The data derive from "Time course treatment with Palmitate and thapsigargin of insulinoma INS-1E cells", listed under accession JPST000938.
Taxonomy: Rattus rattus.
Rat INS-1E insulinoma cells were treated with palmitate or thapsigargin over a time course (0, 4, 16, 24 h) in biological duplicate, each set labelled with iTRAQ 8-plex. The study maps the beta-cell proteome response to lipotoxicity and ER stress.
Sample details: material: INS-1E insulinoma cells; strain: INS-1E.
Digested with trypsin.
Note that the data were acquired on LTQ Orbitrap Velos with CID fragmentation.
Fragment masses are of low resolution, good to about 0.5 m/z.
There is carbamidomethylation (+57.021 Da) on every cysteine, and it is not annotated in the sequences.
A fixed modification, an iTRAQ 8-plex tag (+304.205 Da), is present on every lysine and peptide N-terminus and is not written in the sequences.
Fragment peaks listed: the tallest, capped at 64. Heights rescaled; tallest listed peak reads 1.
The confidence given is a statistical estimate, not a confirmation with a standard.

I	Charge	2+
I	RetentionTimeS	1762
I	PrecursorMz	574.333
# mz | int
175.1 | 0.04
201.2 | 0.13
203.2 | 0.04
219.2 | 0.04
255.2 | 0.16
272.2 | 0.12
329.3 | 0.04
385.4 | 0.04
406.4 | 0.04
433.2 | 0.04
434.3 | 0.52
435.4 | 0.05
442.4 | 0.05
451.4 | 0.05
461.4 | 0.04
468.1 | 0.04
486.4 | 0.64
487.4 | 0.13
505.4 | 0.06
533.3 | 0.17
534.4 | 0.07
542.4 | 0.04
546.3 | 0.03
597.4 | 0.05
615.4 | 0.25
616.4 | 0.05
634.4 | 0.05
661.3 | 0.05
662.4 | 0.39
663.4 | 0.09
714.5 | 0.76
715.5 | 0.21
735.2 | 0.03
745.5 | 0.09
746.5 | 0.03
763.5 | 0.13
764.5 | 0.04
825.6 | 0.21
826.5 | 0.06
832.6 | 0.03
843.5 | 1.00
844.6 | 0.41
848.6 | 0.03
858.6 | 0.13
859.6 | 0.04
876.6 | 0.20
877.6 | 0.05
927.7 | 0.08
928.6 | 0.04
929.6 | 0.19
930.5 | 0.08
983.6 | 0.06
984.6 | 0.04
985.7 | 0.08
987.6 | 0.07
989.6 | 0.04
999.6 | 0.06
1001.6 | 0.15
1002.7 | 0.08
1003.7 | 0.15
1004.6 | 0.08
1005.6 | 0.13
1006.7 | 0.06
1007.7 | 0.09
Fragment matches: 175.1 y1+, 272.2 y2+, 385.4 y3+, 486.4 y4+, 615.4 y5+, 714.5 y6+, 434.3 b1+, 533.3 b2+, 662.4 b3+, 763.5 b4+, 876.6 b5+, 255.2 y2-NH3+, 597.4 y5-H2O+, 745.5 b4-H2O+, 858.6 b5-H2O+, 406.4 a1+, 505.4 a2+, 634.4 a3+, 848.6 a5+, 435.4 b1+ 13C, 487.4 y4+ 13C, 534.4 b2+ 13C, 616.4 y5+ 13C, 663.4 b3+ 13C, 715.5 y6+ 13C, 746.5 b4-H2O+ 13C, 764.5 b4+ 13C, 859.6 b5-H2O+ 13C, 877.6 b5+ 13C
Hits: {"EVETLPR": 0.99}
Modifications: only the fixed ones
Matched intensity: 55%
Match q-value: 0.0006
Neutral mass: 1146.651 Da
Residues whose order the peaks leave open: none